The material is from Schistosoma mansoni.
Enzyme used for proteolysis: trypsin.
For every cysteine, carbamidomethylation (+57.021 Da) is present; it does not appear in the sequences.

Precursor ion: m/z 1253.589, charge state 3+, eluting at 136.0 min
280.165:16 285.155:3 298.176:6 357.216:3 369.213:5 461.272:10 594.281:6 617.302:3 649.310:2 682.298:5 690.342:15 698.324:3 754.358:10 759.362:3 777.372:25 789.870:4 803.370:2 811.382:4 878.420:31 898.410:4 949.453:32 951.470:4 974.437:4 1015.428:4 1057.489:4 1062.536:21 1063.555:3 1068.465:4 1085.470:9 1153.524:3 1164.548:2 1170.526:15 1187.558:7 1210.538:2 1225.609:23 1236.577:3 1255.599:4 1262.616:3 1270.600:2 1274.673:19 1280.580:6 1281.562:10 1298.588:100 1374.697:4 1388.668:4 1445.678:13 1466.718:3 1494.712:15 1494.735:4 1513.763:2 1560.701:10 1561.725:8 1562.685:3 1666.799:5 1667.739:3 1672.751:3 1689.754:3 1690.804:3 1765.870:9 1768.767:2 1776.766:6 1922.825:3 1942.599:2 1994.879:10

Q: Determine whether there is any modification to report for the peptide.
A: No reportable modification.

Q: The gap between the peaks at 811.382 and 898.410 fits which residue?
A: A difference of 87.028 is observed; it matches serine (S), residue mass 87.032.

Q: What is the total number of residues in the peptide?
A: 37 residues in total.

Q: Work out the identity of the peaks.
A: int. PVT-H2O = 280.165, b3 = 285.155, int. PVT = 298.176, y3-NH3 = 357.216, int. PVTA = 369.213, y4 = 461.272, b6 = 617.302, y7 = 690.342, b14(2+) = 698.324, b7 = 754.358, y8-H2O = 759.362, y8 = 777.372, b16-NH3(2+) = 789.870, b8 = 811.382, y9 = 878.420, b9 = 898.410, y10 = 949.453, y11 = 1062.536, b12 = 1170.526, y12 = 1225.609, b13-H2O = 1280.580, b13-NH3 = 1281.562, b13 = 1298.588, y13 = 1388.668, y14 = 1445.678, a15 = 1466.718, b15 = 1494.712, b17 = 1666.799, b18 = 1765.870

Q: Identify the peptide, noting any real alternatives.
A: {"NVANFAHGSGTNQPVTAVAFSENGYYLATSGGDSQVK": "99%"}

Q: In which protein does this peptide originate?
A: Pre-mRNA-processing factor 19 (A0A5K4F9L9), residues 408 to 444.

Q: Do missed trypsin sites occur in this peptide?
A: There are none.